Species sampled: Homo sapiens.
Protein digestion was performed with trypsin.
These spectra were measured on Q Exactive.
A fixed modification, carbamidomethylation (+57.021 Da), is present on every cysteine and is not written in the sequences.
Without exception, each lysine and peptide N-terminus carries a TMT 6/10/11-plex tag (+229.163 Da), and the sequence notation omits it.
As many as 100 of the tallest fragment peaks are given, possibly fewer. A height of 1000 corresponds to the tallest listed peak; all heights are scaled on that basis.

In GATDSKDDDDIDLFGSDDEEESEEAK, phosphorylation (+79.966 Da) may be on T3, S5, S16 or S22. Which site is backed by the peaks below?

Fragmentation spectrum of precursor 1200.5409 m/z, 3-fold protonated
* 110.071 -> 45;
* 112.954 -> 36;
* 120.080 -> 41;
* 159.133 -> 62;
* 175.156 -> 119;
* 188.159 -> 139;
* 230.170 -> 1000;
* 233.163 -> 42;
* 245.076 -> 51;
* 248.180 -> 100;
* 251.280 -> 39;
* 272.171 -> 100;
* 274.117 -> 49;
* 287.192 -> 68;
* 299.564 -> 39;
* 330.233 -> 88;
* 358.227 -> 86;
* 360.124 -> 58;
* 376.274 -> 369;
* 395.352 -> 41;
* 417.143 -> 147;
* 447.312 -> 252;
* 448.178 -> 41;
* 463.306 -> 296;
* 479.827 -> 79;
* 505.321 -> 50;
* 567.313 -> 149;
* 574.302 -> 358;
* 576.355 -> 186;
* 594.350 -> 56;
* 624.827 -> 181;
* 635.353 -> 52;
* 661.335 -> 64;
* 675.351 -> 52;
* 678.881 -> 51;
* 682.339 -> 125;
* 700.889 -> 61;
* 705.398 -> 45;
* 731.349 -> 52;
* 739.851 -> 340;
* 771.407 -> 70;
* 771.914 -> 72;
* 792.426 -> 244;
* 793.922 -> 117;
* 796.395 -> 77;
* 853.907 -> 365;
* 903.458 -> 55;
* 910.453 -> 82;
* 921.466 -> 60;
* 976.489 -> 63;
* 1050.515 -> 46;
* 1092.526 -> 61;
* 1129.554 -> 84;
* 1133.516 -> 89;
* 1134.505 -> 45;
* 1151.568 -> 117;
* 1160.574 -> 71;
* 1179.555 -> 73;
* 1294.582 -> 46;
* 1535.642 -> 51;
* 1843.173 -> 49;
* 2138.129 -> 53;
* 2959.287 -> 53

S16 carries the modification: GATDSKDDDDIDLFGS[Phospho]DDEEESEEAK. Putting the modification on S16 matches y5 at 792.426, y6 at 921.466 and y8 at 1179.555; putting it on S22 does not. b8^2+ at 624.827, b10^2+ at 739.851 and b12^2+ at 853.907 can be matched with the modification on S16, but not with it on S5. Checked against b4 at 574.302, b10^2+ at 739.851 and b12^2+ at 853.907: S16 fits, no fit for T3.

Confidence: 99%
Ions assigned:
F immonium: 120.080
whole tag: 230.170
internal DE: 245.076
b1: 287.192
a2: 330.233
b2: 358.227
y1: 376.274
y2: 447.312
b7^2+: 567.313
b4: 574.302
y3: 576.355
b8^2+: 624.827
b5: 661.335
internal DSKD: 675.351
b9^2+: 682.339
y4: 705.398
b10^2+: 739.851
y5: 792.426
b11^2+: 796.395
b12^2+: 853.907
y6-H2O: 903.458
b13^2+: 910.453
y6: 921.466
y7: 1050.515
y8: 1179.555
y9: 1294.582
y12-H3PO4: 1535.642